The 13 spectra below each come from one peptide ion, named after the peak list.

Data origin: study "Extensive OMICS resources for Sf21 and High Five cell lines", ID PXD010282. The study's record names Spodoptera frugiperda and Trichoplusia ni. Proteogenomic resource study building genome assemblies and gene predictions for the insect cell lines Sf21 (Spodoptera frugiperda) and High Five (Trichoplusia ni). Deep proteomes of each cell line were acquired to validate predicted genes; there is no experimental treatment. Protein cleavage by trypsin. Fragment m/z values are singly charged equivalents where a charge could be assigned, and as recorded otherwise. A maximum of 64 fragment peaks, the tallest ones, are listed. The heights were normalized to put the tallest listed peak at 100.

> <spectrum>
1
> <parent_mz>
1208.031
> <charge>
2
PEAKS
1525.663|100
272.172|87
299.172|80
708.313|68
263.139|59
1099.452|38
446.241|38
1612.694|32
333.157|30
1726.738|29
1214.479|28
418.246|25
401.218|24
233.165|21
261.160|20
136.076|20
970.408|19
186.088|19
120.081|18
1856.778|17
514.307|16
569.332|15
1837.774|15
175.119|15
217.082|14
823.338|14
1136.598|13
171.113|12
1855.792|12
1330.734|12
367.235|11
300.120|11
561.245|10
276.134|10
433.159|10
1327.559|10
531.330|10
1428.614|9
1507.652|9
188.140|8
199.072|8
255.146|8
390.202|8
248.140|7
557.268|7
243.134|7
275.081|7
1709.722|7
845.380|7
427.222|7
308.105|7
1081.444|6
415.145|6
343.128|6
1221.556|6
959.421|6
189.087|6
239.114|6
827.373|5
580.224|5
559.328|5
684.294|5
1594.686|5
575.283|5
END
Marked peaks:
y2 +PF	263.139
y7	845.380
y10 +FQT	1221.556
b2 +DT	217.082
b4 +TD	433.159
b5 +F	580.224
y7-H2O	827.373
b2-H2O	199.072
b3-H2O	300.120
b4-H2O	415.145
a2	189.087
immonium F	120.081
Suggested sequence: DTTDFC[+57.0215]NIQVFQTHTETNPF
Probability: 90%
Alternative assignments: none
Peptide ends: one end was not made by the enzyme
Order not shown by the fragments: D1-T2, T3-D4, C6-V10, F11-T13, H14-N18, P19-F20

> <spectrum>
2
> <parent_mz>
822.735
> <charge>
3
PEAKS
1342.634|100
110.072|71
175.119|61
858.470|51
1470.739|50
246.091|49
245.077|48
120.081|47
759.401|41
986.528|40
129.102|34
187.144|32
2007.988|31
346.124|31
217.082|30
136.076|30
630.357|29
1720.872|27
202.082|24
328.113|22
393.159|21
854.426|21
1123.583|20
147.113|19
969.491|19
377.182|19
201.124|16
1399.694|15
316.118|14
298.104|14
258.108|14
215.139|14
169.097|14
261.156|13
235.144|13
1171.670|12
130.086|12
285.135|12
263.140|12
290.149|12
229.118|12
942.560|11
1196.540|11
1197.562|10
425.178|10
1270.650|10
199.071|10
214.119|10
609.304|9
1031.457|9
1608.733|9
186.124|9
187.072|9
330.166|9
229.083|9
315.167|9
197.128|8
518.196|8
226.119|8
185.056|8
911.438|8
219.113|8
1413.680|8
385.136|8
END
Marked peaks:
y1 +R	175.119
y2 +D	290.149
y6	630.357
y7 +E	759.401
y8 +V	858.470
y9 +Q	986.528
y10 +H	1123.583
y11 +F	1270.650
y12 +E	1399.694
y13 +A	1470.739
y15 +HL	1720.872
y18 +DAT	2007.988
b2 +N[+0.9840]E	245.077
b3 +T	346.124
b11	1196.540
b14 +FHQ	1608.733
y9-NH3	969.491
b3-H2O	328.113
a2	217.082
DA internal	187.072
TL-CO internal	187.144
TL-H2O internal	197.128
LD-CO internal	201.124
TL internal	215.139
LD internal	229.118
FH internal	285.135
TLD internal	330.166
DATH internal	425.178
immonium H	110.072
immonium F	120.081
Suggested sequence: N[+0.9840]ETLDATHLAEFHQVEGVIADR
Probability: 95%
Alternative assignments: none
Order not shown by the fragments: N1-E2, D5-T7, H8-L9, G17-A20

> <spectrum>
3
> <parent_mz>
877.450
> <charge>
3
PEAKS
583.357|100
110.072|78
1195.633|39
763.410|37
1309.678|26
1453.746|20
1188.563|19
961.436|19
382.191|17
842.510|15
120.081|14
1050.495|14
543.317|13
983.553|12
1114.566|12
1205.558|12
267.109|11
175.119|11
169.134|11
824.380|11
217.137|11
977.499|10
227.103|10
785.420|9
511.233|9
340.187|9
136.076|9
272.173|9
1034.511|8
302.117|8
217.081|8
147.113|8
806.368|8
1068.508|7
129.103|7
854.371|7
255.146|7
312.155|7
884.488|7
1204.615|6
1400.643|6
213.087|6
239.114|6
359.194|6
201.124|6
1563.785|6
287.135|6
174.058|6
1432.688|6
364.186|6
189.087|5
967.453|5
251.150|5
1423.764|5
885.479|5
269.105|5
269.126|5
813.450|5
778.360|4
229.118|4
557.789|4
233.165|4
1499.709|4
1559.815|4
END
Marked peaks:
y1 +R	175.119
y2 +P	272.173
y5 +PTL	583.357
y7 +SD	785.420
y8 +V	884.488
y9 +V	983.553
y11 +PD	1195.633
y12 +N	1309.678
y14 +HI	1559.815
b3 +IMH	382.191
b4 +E	511.233
b7 +VDE	854.371
b8 +L	967.453
b9 +T	1068.508
b10 +H	1205.558
b12 +IN	1432.688
y2-NH3	255.146
y20-H2O++	1114.566
b9-H2O	1050.495
a2	217.137
EV-CO internal	201.124
PD internal	213.087
EV internal	229.118
TH internal	239.114
HI internal	251.150
HE internal	267.109
MH internal	269.105
PDV internal	312.155
immonium H	110.072
Suggested sequence: IMHEVDELTHINPDVVSDPTLPR as its M+3 isotope
Probability: 99%
Alternative assignments: none
Order not shown by the fragments: I1-H3, V5-E7, P13-D14, S17-D18, P19-L21

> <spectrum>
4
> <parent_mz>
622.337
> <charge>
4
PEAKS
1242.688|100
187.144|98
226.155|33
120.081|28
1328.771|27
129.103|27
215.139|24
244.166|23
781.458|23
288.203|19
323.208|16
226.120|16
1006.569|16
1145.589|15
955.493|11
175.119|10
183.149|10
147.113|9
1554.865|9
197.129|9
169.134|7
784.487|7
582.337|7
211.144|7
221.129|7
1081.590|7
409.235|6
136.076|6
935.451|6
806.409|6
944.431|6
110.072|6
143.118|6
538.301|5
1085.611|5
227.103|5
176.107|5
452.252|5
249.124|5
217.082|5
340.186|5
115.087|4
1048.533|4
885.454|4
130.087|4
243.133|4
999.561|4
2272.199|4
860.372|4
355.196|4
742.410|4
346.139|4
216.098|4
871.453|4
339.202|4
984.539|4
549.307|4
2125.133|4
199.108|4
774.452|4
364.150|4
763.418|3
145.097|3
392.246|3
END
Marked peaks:
y1 +K	147.113
y2 +P	244.166
y7	781.458
y9 +PQ	1006.569
y12 +PPK	1328.771
y14 +PE	1554.865
y19	2125.133
y20 +F	2272.199
b2 +TL	215.139
y1-H2O	129.103
y1-NH3	130.087
y2-H2O	226.155
y3-NH3	355.196
b2-H2O	197.129
a2	187.144
PKP internal	323.208
PQL internal	339.202
FTD-H2O internal	346.139
FTD internal	364.150
EPKP internal	452.252
PQLAQ internal	538.301
PKPEP internal	549.307
immonium F	120.081
Suggested sequence: TLFTDEPKPEPPKPQPQLAQPK
Probability: 90%
Alternative assignments: none
Order not shown by the fragments: T1-L2, T4-K8, P9-E10, P11-K13, P14-Q15, P16-Q20

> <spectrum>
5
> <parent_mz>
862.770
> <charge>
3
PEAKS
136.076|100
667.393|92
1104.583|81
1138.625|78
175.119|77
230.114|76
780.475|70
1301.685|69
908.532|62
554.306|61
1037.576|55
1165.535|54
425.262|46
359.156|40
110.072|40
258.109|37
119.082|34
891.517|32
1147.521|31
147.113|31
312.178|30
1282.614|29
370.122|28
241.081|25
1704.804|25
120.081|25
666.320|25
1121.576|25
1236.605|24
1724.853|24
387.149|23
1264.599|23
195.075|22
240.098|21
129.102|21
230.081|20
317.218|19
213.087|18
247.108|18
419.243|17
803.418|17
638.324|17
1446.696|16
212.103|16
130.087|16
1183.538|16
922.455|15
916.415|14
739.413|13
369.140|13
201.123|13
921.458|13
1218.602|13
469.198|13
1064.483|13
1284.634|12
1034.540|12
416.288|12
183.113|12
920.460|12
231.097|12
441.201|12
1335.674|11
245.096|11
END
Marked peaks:
y1 +R	175.119
y2 +H	312.178
y3 +L	425.262
y4 +E	554.306
y5 +L	667.393
y6 +L	780.475
y7 +Q	908.532
y8 +E	1037.576
y9 +T	1138.625
y10 +Y	1301.685
b2 +TQ	230.114
b3 +E	359.156
b6 +LGH	666.320
b11	1183.538
b12 +V	1282.614
b2-H2O	212.103
b2-NH3	213.087
b10-H2O	1064.483
b11-H2O	1165.535
b12-H2O	1264.599
a6	638.324
TV-H2O internal	183.113
TV internal	201.123
TE internal	231.097
QE-H2O internal	240.098
PM[+15.9949] internal	245.096
QE internal	258.109
immonium H	110.072
immonium Y	136.076
Suggested sequence: TQELGHPM[+15.9949]ATTVYTEQLLELHR as its M+3 isotope
Probability: 98%
Alternative assignments: none
Order not shown by the fragments: T1-Q2, L4-H6, P7-T11

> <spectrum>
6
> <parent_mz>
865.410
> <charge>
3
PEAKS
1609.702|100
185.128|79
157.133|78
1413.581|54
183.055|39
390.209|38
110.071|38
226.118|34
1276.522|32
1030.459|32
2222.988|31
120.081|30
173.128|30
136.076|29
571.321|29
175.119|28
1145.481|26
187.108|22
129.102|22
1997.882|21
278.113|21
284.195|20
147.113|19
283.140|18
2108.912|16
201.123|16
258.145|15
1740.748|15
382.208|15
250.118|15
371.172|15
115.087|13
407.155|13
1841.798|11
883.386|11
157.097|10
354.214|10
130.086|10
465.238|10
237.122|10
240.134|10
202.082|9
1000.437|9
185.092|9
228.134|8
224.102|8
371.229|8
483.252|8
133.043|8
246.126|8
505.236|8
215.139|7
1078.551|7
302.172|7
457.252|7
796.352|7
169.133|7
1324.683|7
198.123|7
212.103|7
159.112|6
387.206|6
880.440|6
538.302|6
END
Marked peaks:
y1 +R	175.119
y3 +SQ	390.209
y4 +D	505.236
y6 +QY	796.352
y7 +S	883.386
y8 +F	1030.459
y9 +D	1145.481
y10 +M	1276.522
y11 +H	1413.581
y13 +PV	1609.702
y14 +M	1740.748
y15 +T	1841.798
y17 +GV	1997.882
y19 +PQ	2222.988
b2 +AI	185.128
b3 +V	284.195
b4 +S	371.229
y18-NH3	2108.912
a2	157.133
GV-CO internal	129.102
GV internal	157.097
VS-CO internal	159.112
VT-CO internal	173.128
SP internal	185.092
VS internal	187.108
PQ-CO internal	198.123
VT internal	201.123
PQ internal	226.118
GVT-H2O internal	240.134
GVT internal	258.145
PQG internal	283.140
PQGV internal	382.208
QYD internal	407.155
PQGVT internal	483.252
immonium H	110.071
immonium F	120.081
immonium Y	136.076
Suggested sequence: AIVSPQGVTMPVHMDFSQYDSQR as its M+1 isotope
Probability: 99%
Alternative assignments: none
Species: Spodoptera frugiperda
Order not shown by the fragments: A1-I2, P5-Q6, G7-V8, P11-V12, Q18-Y19, S21-Q22

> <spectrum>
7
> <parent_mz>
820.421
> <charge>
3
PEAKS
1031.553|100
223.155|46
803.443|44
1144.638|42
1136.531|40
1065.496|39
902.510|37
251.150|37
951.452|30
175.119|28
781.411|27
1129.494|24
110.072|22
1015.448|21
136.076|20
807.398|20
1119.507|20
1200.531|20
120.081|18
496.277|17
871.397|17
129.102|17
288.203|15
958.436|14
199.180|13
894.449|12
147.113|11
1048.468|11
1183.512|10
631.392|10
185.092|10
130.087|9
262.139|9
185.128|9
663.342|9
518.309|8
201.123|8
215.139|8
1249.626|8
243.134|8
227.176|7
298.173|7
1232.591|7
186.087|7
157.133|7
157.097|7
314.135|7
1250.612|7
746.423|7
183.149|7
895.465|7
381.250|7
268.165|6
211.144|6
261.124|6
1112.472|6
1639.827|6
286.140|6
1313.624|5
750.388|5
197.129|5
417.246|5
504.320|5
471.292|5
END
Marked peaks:
y1 +R	175.119
y2 +L	288.203
y3 +E	417.246
y7	871.397
y8 +S	958.436
y9 +G	1015.448
y10 +N	1129.494
y11 +A	1200.531
y12 +I	1313.624
b2 +HI	251.150
b5 +PLG	518.309
b6 +L	631.392
b7 +D	746.423
b8 +G	803.443
b9 +V	902.510
b10 +E	1031.553
b11 +I	1144.638
y5-CH4SO	663.342
y7-CH4SO	807.398
y9-CH4SO	951.452
y10-CH4SO	1065.496
y10-NH3	1112.472
y11-CH4SO	1136.531
y11-NH3	1183.512
a2	223.155
GV-CO internal	129.102
GV internal	157.097
IA-CO internal	157.133
IP-CO internal	183.149
IA internal	185.128
AN internal	186.087
II-CO internal	199.180
IP internal	211.144
EI-CO internal	215.139
II internal	227.176
EI internal	243.134
PLG internal	268.165
GLD internal	286.140
IPLG internal	381.250
PLGLD internal	496.277
immonium H	110.072
immonium Y	136.076
Suggested sequence: HIPLGLDGVEIIANGSGSYM[+15.9949]ELR as its M+2 isotope
Probability: 99%
Alternative assignments: none
Order not shown by the fragments: H1-I2, P3-G5, G17-M20

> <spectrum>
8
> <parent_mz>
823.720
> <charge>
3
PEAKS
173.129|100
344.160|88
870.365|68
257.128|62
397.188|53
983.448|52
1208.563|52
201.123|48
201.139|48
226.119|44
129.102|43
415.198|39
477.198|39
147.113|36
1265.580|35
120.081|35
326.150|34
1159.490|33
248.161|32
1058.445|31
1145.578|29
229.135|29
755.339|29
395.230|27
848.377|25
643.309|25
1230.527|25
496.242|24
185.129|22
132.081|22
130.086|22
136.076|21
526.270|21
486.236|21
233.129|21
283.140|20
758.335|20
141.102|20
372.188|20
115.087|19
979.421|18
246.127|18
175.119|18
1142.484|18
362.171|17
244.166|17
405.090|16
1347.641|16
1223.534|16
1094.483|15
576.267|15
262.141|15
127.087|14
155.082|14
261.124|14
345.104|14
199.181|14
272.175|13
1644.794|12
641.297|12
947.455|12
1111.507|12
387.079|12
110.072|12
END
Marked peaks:
y1 +K	147.113
y2 +T	248.161
y3 +F	395.230
y4 +M	526.270
y5 +D	641.297
y6 +N	755.339
y7 +D	870.365
y8 +I	983.448
y9 +Q	1111.507
y10 +P	1208.563
y11 +G	1265.580
b2 +TV	201.123
b4 +GN	372.188
b8	848.377
b9 +V	947.455
y1-H2O	129.102
y1-NH3	130.086
y9-NH3	1094.483
a2	173.129
QGP internal	283.140
PYT-H2O internal	344.160
DND internal	345.104
PYT internal	362.171
PYTD internal	477.198
PYTDV internal	576.267
immonium F	120.081
immonium Y	136.076
Suggested sequence: TVGNPYTDVQQGPQIDNDMFTK as its M+1 isotope
Probability: 99%
Alternative assignments: none
Order not shown by the fragments: T1-V2, G3-N4, P5-D8

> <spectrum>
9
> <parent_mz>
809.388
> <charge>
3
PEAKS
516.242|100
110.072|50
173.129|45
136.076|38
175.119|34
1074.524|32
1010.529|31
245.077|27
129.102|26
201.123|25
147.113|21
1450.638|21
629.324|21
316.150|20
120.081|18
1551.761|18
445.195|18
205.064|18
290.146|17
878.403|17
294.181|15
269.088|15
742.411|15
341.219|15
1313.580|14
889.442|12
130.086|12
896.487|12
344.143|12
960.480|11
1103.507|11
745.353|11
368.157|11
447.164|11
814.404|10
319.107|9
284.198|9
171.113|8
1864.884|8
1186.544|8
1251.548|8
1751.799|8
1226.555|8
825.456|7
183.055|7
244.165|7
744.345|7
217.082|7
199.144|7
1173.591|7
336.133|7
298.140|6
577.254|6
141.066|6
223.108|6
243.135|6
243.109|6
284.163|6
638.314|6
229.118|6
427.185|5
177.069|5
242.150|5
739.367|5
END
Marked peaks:
y1 +K	147.113
y2 +F	294.181
y5 +TDQ	638.314
y6 +T	739.367
y10	1226.555
y11 +S	1313.580
y12 +H	1450.638
y15 +STI	1751.799
y16 +I	1864.884
b2 +M[+15.9949]G	205.064
b3 +N	319.107
b4 +Q	447.164
y1-H2O	129.102
y1-NH3	130.086
b2-CH4SO	141.066
a2	177.069
immonium H	110.072
immonium F	120.081
Suggested sequence: M[+15.9949]GNQIISTIHSNMQNTTDQFK as its M+2 isotope
Probability: 90%
Alternative assignments: none
Order not shown by the fragments: M1-G2, S7-I9, N12-N15, T17-Q19

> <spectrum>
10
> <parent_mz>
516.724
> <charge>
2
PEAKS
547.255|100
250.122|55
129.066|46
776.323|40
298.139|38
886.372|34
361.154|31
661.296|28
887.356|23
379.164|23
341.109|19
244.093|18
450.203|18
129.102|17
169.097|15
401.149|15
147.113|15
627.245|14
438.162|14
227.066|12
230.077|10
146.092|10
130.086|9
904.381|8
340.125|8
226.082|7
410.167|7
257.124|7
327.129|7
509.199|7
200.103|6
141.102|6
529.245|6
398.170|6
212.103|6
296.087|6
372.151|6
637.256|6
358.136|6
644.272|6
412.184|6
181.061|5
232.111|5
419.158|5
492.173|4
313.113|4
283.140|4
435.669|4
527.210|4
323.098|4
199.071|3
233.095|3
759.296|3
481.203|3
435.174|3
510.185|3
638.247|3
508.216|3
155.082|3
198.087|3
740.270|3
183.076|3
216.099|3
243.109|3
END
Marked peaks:
y1 +K	147.113
y2 +C	250.122
y3 +E	379.164
y4 +A	450.203
y5 +P	547.255
y6 +N	661.296
y7 +D	776.323
y8 +Q	904.381
b2 +GA	129.066
b3 +Q	257.124
b4 +D	372.151
y1-H2O	129.102
y1-NH3	130.086
y2-H2O	232.111
y2-NH3	233.095
y3-H2O	361.154
y5-H2O	529.245
y6-NH3	644.272
y7-NH3	759.296
y8-H2O	886.372
y8-NH3	887.356
b7-NH3	637.256
prec-NH3++	508.216
PA-CO internal	141.102
PA internal	169.097
AQ internal	200.103
NP internal	212.103
QD-CO internal	216.099
DN internal	230.077
QD internal	244.093
NPA internal	283.140
PAE internal	298.139
DNP internal	327.129
QDN internal	358.136
PAEC internal	401.149
NPAE internal	412.184
Suggested sequence: GAQDNPAECK
Probability: 99%
Alternative assignments: none
Species: Spodoptera frugiperda
Order not shown by the fragments: G1-A2

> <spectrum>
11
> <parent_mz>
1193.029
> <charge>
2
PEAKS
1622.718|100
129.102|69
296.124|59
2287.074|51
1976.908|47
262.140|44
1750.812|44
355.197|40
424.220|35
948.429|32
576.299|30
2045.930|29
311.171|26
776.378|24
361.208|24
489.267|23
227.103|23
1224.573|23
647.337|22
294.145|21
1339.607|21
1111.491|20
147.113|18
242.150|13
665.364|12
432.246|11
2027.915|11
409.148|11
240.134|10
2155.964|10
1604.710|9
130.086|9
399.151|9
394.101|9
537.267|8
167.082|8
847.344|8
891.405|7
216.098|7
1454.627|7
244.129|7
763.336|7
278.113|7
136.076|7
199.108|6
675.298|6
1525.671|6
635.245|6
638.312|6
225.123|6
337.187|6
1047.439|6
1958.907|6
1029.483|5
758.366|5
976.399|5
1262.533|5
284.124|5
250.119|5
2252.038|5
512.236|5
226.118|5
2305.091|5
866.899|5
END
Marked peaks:
y1 +K	147.113
y2 +D	262.140
y3 +V	361.208
y4 +A	432.246
y5 +G	489.267
y6 +S	576.299
y7 +A	647.337
y8 +E	776.378
y9 +D	891.405
y10 +G	948.429
y11 +Y	1111.491
y12 +L	1224.573
y13 +D	1339.607
y14 +D	1454.627
y15 +A	1525.671
y16 +P	1622.718
y17 +K	1750.812
y19 +PE	1976.908
b2 +IQ	242.150
b3 +S[+79.9663]	409.148
b5 +PE	635.245
b6 +K	763.336
y1-H2O	129.102
y1-NH3	130.086
y2-H2O	244.129
y8-H2O	758.366
y16-H2O	1604.710
y17-H2O++	866.899
y19-H2O	1958.907
y20-H3PO4	2045.930
b2-NH3	225.123
b3-H3PO4	311.171
b5-H3PO4	537.267
b6-H3PO4	665.364
PE-CO internal	199.108
ASG internal	216.098
PE internal	227.103
PAD internal	284.124
PEK-H2O internal	337.187
PEK internal	355.197
S[+79.9663]PE internal	394.101
PADD internal	399.151
PADDL internal	512.236
PEKPAD internal	638.312
PADDLY internal	675.298
immonium Y	136.076
Suggested sequence: IQS[+79.9663]PEKPADDLYGDEASGAVDK
Probability: 99%
Alternative assignments: none
Order not shown by the fragments: I1-Q2, P4-E5

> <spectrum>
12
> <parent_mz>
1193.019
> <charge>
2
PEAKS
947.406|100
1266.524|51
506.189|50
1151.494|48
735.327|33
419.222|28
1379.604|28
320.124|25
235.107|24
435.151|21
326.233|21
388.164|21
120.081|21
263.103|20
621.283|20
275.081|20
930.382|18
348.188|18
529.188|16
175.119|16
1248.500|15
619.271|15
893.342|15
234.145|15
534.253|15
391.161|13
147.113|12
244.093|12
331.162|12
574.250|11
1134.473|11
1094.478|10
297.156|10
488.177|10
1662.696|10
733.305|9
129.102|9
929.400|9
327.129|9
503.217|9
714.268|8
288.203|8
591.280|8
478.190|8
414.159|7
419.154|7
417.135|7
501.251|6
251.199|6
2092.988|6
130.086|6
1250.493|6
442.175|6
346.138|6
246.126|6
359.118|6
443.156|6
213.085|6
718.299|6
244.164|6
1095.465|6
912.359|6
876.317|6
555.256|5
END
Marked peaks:
y1 +K	147.113
y2 +S	234.145
y3 +N	348.188
y4 +A	419.222
y5 +D	534.253
y6 +S	621.283
y7 +N	735.327
y9 +PD	947.406
y10 +F	1094.478
y11 +G	1151.494
y12 +N[+0.9840]	1266.524
y13 +L	1379.604
b2 +DF	263.103
b3 +G	320.124
b4 +D	435.151
b5 +A	506.189
b6 +I	619.271
b8 +NC[+57.0215]	893.342
y1-H2O	129.102
y1-NH3	130.086
y3-NH3	331.162
y7-NH3	718.299
y9-H2O	929.400
y9-NH3	930.382
y11-NH3	1134.473
y12-H2O	1248.500
b4-H2O	417.135
b5-H2O	488.177
b8-NH3	876.317
a2	235.107
a5	478.190
a6	591.280
PD internal	213.085
GDA internal	244.093
NC[+57.0215] internal	275.081
PDN internal	327.129
INC[+57.0215] internal	388.164
FGDA internal	391.161
PDNS internal	414.159
INC[+57.0215]I internal	501.251
PDNSD internal	529.188
immonium F	120.081
Suggested sequence: DFGDAINC[+57.0215]ILN[+0.9840]GFPDNSDANSK
Probability: 90%
Alternative assignments: none
Species: Spodoptera frugiperda
Order not shown by the fragments: D1-F2, N7-C8, P14-D15

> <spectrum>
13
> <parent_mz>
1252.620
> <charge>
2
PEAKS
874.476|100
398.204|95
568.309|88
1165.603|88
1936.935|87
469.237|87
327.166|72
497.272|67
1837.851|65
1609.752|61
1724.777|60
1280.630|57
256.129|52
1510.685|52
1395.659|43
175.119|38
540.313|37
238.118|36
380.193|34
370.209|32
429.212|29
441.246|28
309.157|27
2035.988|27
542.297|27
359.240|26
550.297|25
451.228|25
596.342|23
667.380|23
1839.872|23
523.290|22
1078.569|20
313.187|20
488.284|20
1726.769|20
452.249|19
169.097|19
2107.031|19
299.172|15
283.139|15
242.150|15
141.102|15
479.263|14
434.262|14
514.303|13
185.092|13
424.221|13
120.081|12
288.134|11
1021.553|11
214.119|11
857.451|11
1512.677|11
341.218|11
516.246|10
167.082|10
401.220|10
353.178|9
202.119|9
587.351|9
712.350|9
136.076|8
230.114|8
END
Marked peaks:
y1 +R	175.119
y3 +AL	359.240
y4 +E	488.284
y5 +V	587.351
y7 +PW[+3.9949]	874.476
y8 +F	1021.553
y9 +G	1078.569
y10 +S	1165.603
y11 +D	1280.630
y12 +D	1395.659
y13 +D	1510.685
y14 +V	1609.752
y15 +D	1724.777
y16 +L	1837.851
y17 +V	1936.935
y18 +V	2035.988
y19 +A	2107.031
b2 +AP	169.097
b3 +S	256.129
b4 +A	327.166
b5 +A	398.204
b6 +A	469.237
b7 +V	568.309
b8 +V	667.380
y7-NH3	857.451
b3-H2O	238.118
b4-H2O	309.157
b5-H2O	380.193
b6-H2O	451.228
b7-H2O	550.297
a2	141.102
a4	299.172
a5	370.209
a6	441.246
a7	540.313
PS-H2O internal	167.082
PS internal	185.092
AAA internal	214.119
SAA internal	230.114
AAV internal	242.150
PW[+3.9949] internal	288.134
AAAV internal	313.187
AAVV internal	341.218
PSAAAV internal	497.272
PW[+3.9949]VE internal	516.246
immonium F	120.081
Suggested sequence: APSAAAVVLDVDDDSGFPW[+3.9949]VEALR
Probability: 90%
Alternative assignments: none
Species: Spodoptera frugiperda
Order not shown by the fragments: A1-P2, P18-W19, A22-L23